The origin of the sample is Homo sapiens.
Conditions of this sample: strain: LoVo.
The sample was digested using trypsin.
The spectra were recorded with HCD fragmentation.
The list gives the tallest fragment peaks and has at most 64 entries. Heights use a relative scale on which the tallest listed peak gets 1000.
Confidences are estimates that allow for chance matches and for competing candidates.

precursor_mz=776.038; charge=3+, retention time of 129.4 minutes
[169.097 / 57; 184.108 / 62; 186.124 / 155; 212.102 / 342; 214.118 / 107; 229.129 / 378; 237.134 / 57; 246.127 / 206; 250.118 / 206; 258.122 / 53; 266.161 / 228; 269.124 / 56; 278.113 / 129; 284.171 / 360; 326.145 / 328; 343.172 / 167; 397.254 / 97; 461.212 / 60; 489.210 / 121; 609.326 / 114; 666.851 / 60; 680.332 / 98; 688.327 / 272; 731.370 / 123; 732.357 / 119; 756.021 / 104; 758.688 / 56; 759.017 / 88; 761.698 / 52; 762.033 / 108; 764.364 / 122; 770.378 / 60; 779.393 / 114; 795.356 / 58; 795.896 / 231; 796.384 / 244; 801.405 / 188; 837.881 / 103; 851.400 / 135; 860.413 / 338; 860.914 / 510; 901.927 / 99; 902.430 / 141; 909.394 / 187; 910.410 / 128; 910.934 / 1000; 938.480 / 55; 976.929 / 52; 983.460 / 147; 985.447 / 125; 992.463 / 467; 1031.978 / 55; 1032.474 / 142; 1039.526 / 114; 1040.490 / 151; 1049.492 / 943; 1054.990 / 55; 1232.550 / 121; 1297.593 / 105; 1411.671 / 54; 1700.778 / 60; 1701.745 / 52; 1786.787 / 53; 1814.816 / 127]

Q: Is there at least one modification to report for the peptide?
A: Yes. Mods: carbamylation on the N-terminus and carbamidomethylation on C14.

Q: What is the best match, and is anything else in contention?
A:
1. [+43.0058]-GKNYTEEEDRFLIC[+57.0215]MLHK - firm

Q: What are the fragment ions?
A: b(2)-NH3 212.10, b(2) 229.13, int(NY-CO) 250.12, y(2)-H2O 266.16, int(NY) 278.11, y(2) 284.17, b(3)-NH3 326.15, b(3) 343.17, y(3) 397.25, b(4)-NH3 489.21, y(9) 2+ 609.33, y(10) 2+ 666.85, y(5) 688.33, y(11) 2+ 731.37, y(12) 2+ 795.90, y(6) 801.41, y(13)-H2O 2+ 851.40, y(13) 2+ 860.41, y(13) 2+ isotope 860.91, y(14)-H2O 2+ 901.93, y(14)-NH3 2+ 902.43, y(14) 2+ 910.93, y(15)-H2O 2+ 983.46, y(15) 2+ 992.46, y(16)-H2O 2+ 1040.49, y(16) 2+ 1049.49

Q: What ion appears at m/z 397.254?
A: Assignment for m/z 397.254: y(3), i.e. the last 3 residues (LHK), charge 1+.